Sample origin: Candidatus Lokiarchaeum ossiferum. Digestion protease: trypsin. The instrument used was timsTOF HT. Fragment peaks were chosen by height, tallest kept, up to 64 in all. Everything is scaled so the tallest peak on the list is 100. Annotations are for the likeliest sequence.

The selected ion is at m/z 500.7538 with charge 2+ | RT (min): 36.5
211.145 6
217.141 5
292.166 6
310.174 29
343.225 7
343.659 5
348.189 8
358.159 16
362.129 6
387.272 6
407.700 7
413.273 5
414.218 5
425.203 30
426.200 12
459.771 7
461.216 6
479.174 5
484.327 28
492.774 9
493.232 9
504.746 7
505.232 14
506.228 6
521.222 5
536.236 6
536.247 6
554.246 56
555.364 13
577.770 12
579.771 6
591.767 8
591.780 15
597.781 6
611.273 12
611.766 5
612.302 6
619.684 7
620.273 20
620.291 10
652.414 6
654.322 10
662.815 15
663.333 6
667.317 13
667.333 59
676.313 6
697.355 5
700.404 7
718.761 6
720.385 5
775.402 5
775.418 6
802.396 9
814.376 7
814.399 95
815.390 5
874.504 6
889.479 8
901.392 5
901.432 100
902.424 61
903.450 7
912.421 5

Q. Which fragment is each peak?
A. y2-18 292.166 | y2 310.174 | internal IED 358.159 | y6^2 407.700 | y3 425.203 | internal FIED 505.232 | internal IEDY 521.222 | y4-18 536.236 | y4 554.246 | y5 667.333 | y6 814.399 | y7 901.432

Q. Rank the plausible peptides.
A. {"VSFIEDYK": "99%"}

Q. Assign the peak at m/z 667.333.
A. The signal at m/z 667.333 is annotated y5: the last 5 residues (IEDYK), charge 1+.

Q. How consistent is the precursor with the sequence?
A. Against the calculated m/z of 500.7529, the error is +1.7 ppm.

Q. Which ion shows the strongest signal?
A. m/z: 901.432 | Ion: y7 | Description: the last 7 residues (SFIEDYK), charge 1+